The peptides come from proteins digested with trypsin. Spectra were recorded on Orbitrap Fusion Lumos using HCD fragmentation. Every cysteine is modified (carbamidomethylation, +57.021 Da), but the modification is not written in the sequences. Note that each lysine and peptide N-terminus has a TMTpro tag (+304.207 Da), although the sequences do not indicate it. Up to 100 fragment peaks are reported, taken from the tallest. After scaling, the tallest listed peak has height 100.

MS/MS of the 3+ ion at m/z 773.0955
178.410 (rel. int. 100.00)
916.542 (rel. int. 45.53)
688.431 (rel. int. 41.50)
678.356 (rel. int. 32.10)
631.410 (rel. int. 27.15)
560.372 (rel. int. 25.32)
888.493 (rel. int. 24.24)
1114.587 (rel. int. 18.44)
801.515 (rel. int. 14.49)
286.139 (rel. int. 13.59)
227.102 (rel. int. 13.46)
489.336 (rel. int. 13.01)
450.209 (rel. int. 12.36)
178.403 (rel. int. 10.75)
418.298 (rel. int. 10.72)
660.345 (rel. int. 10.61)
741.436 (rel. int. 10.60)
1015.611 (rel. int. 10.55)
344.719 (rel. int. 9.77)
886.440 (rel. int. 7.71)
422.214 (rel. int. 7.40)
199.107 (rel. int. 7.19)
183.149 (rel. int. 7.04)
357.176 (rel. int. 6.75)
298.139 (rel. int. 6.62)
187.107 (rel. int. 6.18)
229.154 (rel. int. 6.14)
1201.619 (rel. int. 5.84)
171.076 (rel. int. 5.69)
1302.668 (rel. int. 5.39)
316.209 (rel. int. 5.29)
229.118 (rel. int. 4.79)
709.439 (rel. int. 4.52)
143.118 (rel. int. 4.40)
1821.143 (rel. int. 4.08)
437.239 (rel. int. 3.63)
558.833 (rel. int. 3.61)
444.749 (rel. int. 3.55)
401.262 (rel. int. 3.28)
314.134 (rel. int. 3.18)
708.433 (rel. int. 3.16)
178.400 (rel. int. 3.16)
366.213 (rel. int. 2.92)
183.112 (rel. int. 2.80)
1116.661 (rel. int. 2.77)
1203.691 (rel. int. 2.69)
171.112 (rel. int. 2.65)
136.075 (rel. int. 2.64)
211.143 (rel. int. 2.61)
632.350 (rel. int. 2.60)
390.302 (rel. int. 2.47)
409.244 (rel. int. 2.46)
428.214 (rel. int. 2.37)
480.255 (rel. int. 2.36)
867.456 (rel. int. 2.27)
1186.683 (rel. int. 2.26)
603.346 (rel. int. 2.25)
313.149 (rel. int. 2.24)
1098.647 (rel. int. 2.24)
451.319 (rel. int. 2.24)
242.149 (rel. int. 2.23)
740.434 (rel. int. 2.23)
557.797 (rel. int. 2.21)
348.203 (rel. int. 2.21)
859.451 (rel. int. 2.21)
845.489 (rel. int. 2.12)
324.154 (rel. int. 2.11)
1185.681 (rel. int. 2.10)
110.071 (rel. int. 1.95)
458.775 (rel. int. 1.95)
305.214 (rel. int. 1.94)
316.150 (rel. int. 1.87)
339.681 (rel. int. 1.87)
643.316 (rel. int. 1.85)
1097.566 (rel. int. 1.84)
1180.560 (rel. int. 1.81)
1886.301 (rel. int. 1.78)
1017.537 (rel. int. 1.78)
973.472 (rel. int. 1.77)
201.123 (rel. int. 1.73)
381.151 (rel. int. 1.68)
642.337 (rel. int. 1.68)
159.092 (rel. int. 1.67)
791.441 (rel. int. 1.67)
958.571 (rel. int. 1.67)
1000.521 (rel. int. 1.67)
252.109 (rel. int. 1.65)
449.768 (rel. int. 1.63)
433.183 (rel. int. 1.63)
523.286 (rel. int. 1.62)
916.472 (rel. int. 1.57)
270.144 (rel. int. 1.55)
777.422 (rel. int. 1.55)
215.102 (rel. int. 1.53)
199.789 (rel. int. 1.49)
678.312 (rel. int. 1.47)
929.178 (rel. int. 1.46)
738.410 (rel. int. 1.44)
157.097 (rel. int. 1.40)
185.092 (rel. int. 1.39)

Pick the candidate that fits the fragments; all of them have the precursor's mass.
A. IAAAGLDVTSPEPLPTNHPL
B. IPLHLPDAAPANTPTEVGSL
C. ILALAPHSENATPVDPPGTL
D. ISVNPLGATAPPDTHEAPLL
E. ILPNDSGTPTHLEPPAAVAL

The peptide is IAAAGLDVTSPEPLPTNHPL (A).

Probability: 99%
Peak annotations: {"y2+": 229.154, "y3+": 366.213, "y4+": 480.255, "y6+": 678.356, "y6++": 339.681, "y7+": 791.441, "y8+": 888.493, "y8++": 444.749, "y9+": 1017.537, "y10+": 1114.587, "y10++": 557.797, "y11+": 1201.619, "y12+": 1302.668, "b1+": 418.298, "b2+": 489.336, "b3+": 560.372, "b4+": 631.410, "b5+": 688.431, "b6+": 801.515, "b7+": 916.542, "b8+": 1015.611, "b9+": 1116.661, "b10+": 1203.691, "y2-H2O+": 211.143, "y3-H2O+": 348.203, "y6-H2O+": 660.345, "y10-NH3+": 1097.566, "b9-H2O+": 1098.647, "b10-H2O+": 1185.681, "a1+": 390.302, "internal GL-CO": 143.118, "internal SP-CO": 157.097, "internal GL": 171.112, "internal VT-H2O": 183.112, "internal SP": 185.092, "internal DV-CO": 187.107, "internal PT": 199.107, "internal VT": 201.123, "internal DV": 215.102, "internal PE": 227.102, "internal LD": 229.118, "internal AGL": 242.149, "internal NH": 252.109, "internal GLD": 286.139, "internal DVT-H2O": 298.139, "internal PTN": 313.149, "internal SPE": 314.134, "internal DVT": 316.150, "internal PEP": 324.154, "internal AGLD": 357.176, "internal PLPT": 409.244, "internal PEPL": 437.239, "internal PTNH": 450.209, "internal PLPTN": 523.286, "Imm-H": 110.071, "whole tag": 305.214, "b10-H2O+ 13C": 1186.683}